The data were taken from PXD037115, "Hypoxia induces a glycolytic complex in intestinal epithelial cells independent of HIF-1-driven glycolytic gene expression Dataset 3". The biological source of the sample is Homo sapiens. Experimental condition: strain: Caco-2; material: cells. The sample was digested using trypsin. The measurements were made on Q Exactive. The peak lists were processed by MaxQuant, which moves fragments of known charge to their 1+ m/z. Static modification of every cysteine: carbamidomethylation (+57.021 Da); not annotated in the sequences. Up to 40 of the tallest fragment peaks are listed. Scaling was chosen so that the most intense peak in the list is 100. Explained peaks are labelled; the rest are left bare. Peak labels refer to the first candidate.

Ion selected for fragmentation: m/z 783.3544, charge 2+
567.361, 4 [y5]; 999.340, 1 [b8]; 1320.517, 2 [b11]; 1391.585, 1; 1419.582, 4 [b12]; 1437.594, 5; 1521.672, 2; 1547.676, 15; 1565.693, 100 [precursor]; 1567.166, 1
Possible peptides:
- SLTNDWEDHLAVK and a potassium ion in place of a proton (+37.956 Da), position not fixed by the fragments: about even, 40%